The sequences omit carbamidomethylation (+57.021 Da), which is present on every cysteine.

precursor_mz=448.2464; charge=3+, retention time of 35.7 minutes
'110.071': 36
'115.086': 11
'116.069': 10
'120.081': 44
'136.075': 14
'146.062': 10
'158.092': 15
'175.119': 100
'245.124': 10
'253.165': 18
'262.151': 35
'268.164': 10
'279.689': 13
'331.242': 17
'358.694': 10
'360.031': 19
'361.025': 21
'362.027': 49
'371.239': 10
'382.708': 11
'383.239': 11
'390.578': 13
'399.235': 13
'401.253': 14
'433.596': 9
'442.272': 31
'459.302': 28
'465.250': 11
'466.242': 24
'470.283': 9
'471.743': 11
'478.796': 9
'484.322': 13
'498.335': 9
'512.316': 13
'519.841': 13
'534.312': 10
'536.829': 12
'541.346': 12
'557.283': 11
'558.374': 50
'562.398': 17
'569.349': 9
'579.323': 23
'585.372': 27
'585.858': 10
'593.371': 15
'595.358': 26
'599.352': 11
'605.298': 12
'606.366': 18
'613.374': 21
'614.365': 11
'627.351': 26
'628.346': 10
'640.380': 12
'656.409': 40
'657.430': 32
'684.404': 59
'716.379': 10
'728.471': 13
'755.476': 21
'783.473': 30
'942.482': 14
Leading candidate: K(me2)PFPEHLYQR - 0.80 / (me2)-KPFPEHLYQR - 0.05
The peaks do not settle the modification site.
Species: Mus musculus
Fragment ions for the leading candidate:
mz,ion
110.071,H immonium
120.081,F immonium
136.075,Y immonium
158.092,y1-17
175.119,y1
358.694,y5^2
382.708,b6^2
383.239,b3-18
401.253,b3
466.242,y3
471.743,y7^2
579.323,y4
599.352,a5
627.351,b5
716.379,y5
942.482,y7

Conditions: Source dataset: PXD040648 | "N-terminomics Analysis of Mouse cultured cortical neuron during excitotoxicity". The sample was taken from Mus musculus. The study asks which neuronal proteins are proteolytically processed during glutamate-induced excitotoxicity, using N-terminomics (TAILS) on cultured mouse cortical neurons. Untreated neurons and neurons treated with 100 µM glutamate, with or without 20 µM calpeptin, for 30 or 240 min were differentially dimethyl-labelled and combined 1:1, in three biological replicates. These runs appear to be fractions of a calpeptin plus glutamate, 240 min, replicate 3 mix. Experimental condition: strain: C57BL/6; material: primary cortical neurons (embryonic, 7 days in vitro); medium: neurobasal medium with B27; extract: N-terminal peptide enrichment (TAILS); fraction: fraction 2. Digested with trypsin. Spectra were recorded on LTQ Orbitrap using HCD fragmentation.